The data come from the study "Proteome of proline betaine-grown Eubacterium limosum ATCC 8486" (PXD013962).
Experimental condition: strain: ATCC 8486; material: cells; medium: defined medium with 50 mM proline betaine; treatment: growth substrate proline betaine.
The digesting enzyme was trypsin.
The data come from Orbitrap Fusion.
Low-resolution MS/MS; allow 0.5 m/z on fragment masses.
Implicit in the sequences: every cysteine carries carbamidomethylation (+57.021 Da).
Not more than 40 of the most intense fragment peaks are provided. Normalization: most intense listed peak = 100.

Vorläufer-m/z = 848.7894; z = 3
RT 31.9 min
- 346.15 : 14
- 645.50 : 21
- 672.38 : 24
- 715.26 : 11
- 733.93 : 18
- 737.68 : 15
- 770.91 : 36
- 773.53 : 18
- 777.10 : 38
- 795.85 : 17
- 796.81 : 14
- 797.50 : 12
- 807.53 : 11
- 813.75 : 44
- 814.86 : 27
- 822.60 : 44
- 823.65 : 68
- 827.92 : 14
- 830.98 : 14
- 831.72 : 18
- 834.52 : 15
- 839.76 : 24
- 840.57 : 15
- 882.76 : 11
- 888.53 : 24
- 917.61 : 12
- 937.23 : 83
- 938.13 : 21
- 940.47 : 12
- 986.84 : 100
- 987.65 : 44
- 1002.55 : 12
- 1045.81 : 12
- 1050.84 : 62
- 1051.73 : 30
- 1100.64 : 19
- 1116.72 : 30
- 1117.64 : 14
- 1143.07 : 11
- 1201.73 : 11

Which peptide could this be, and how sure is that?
{"TDEVKVWTLENIEVDKTNIGLK": "secure"}

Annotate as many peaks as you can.
ion	m/z
b3	346.15
y6	645.50
b6 or y12 2+	672.38
b12 2+	715.26
y19 3+	733.93
y7	773.53
y20 3+	777.10
y8	888.53
y16 2+	937.23
y17 2+	986.84
y9	987.65
y18 2+	1050.84
y10	1116.72
y10 iso1	1117.64
b20 2+	1143.07
b10	1201.73